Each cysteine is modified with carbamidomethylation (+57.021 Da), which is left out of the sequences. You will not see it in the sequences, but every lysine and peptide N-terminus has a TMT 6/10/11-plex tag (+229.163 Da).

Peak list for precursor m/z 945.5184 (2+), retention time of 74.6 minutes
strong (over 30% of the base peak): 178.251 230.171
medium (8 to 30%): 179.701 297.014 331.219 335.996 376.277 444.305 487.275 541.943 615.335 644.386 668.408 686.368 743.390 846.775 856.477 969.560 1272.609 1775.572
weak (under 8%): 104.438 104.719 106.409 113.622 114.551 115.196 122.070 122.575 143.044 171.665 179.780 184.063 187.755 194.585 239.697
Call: EQQAGLLSEEEAK
How sure: very high
Calculated mass: 1889.0148 Da
Precursor error: +4.0 ppm
Share of listed intensity explained: 37%
Cleavages seen: 7 of 12
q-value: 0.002
Protein match: Methyl-accepting chemotaxis sensory transducer with Cache sensor (Dhaf_0079, B8FY43)
Neutral mass: 1889.022 Da
Identified fragments:
230.171 tag ion
331.219 a1+
376.277 y1+
487.275 b2+
615.335 b3+
686.368 b4+
743.390 b5+
856.477 b6+
969.560 b7+

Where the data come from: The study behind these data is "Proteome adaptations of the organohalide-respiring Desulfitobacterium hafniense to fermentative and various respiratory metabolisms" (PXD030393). The sample originates from Desulfitobacterium hafniense DCB-2. The sample: strain: DCB-2; material: cells; extract: OFF-Gel peptide fraction; fraction: 01. Digestion protease: trypsin. The spectra come from Orbitrap Fusion Lumos, and fragmentation was by HCD.